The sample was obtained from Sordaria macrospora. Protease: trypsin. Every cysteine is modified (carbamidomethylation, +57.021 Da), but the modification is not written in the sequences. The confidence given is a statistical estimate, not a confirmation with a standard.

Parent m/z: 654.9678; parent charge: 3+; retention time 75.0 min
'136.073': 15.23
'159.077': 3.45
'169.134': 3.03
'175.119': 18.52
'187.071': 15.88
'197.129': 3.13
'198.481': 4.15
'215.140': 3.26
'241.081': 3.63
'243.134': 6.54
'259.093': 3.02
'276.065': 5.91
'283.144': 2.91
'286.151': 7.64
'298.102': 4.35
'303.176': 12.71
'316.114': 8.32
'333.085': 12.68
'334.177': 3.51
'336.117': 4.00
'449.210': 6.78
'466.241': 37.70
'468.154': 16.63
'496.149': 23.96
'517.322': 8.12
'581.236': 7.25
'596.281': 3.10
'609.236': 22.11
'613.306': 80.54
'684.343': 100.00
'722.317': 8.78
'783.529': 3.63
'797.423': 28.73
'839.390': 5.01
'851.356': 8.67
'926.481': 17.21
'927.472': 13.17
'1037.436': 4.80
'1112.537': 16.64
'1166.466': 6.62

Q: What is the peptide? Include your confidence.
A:
  CDGYILEGEELAFYQR, 99%

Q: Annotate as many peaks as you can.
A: 136.073 Y immonium | 159.077 int(EG-CO) | 175.119 y1 | 187.071 int(EG) | 215.140 int(LE-CO) | 241.081 int(EE-H2O) | 243.134 int(LE) | 259.093 int(EE) | 276.065 b2 | 286.151 y2-NH3 | 298.102 int(EGE-H2O) | 303.176 y2 | 316.114 int(EGE) | 333.085 b3 | 334.177 int(GYI) | 336.117 int(DGY) | 449.210 y3-NH3 | 466.241 y3 | 468.154 a4 | 496.149 b4 | 581.236 a5 | 596.281 y4-NH3 | 609.236 b5 | 613.306 y4 | 684.343 y5 | 722.317 b6 | 797.423 y6 | 851.356 b7 | 926.481 y7 | 1037.436 b9 | 1112.537 y9 | 1166.466 b10

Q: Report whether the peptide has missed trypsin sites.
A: None were missed.

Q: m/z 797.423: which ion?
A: The annotation at m/z 797.423 is y6, which stands for the last 6 residues (LAFYQR), charge 1+.

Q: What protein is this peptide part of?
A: 40S ribosomal protein S8 (SMACR_06264, A0A8S8ZEW7), residues 183 to 198.

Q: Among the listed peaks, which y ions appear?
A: y1, y2, y3, y4, y5, y6, y7 and y9.